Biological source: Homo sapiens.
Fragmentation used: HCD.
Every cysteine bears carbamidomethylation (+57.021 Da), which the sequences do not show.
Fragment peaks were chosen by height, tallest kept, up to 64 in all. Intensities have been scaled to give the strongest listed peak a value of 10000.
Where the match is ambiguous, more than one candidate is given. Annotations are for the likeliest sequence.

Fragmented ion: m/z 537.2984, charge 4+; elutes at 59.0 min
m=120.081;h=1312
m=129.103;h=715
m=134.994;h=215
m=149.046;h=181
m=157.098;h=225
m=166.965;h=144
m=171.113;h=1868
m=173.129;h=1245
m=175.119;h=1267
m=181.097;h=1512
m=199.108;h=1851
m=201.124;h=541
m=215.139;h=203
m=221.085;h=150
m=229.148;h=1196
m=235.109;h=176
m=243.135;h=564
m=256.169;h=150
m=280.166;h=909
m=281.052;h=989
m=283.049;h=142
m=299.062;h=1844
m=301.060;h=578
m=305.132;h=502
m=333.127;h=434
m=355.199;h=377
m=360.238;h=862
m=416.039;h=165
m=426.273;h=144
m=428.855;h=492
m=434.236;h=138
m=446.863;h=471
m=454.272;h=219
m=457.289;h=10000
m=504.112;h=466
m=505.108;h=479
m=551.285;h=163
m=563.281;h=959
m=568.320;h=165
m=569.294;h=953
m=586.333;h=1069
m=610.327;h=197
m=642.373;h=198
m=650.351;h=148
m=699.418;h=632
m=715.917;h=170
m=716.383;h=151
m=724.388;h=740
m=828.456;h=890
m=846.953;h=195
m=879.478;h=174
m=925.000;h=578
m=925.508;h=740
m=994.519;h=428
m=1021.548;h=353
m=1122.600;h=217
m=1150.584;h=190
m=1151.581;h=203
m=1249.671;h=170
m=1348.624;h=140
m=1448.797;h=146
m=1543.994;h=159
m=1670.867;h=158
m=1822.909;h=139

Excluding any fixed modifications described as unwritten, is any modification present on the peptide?
None.

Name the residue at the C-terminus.
The residue is arginine (R).

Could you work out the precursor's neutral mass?
Neutral mass = 4 × (m/z − 1.00728) = 2145.164 Da.

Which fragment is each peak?
y(1) +R	175.119
y(3) +GK	360.238
y(4) +P	457.289
y(4) 2+	229.148
y(5) +E	586.333
y(6) +I	699.418
y(7) +E	828.456
y(11) 2+	642.373
y(12) 2+ +F	715.917
y(14) 2+ +DF	846.953
y(16) 2+ +GV	925.000
b(2) +PT	199.108
b(4) +VG	355.199
b(5) +V	454.272
b(6) +D	569.294
b(11) 2+	610.327
b(13) 2+ +VE	724.388
y(5)-H2O	568.320
b(2)-H2O	181.097
b(3)-H2O	280.166
b(6)-H2O	551.285
a(2)	171.113
a(5)	426.273
internal VG-CO	129.103
internal VG	157.098
internal TV-CO	173.129
internal TV	201.124
internal EI-CO	215.139
internal FS	235.109
internal EI	243.135
internal VGV	256.169
Imm-F	120.081
y(16) 2+ isotope	925.508

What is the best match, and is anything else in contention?
PTVGVDFFSRLVEIEPGKR
Estimated probability: 99%

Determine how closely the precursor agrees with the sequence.
Against the calculated m/z of 537.2968, the error is +2.9 ppm.

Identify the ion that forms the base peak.
The ion observed at m/z 457.289 is y(4). It represents the last 4 residues (PGKR), charge 1+.